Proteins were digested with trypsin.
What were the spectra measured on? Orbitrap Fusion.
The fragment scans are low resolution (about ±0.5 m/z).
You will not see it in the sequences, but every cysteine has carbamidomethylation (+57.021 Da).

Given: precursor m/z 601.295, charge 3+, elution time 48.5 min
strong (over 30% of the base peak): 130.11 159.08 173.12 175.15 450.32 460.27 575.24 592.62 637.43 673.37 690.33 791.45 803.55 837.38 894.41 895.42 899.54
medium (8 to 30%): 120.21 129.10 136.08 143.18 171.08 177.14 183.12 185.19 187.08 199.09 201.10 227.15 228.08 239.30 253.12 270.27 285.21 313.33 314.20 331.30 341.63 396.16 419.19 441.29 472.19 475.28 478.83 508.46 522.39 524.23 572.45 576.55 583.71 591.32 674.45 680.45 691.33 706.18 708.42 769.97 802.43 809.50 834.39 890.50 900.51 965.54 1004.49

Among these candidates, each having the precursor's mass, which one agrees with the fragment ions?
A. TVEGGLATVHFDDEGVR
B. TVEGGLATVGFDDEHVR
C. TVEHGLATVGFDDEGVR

The answer is TVEHGLATVGFDDEGVR, option C. Counting the matched b and y ions gives 10 for A, 5 for B and 15 for C.

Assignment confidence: almost certain
Explained peaks: 894.41 y8, 690.33 y6, 460.27 y4, 791.45 b8-H2O, 175.15 y1, 575.24 y5, 895.42 y8 M+1, 173.12 a2, 837.38 y7, 637.43 b6, 120.21 immonium F, 890.50 b9-H2O, 809.50 b8, 201.10 b2, 691.33 y6 M+1, 331.30 y3, 524.23 b5, 708.42 b7, 183.12 b2-H2O, 419.19 y7(2+), 965.54 b10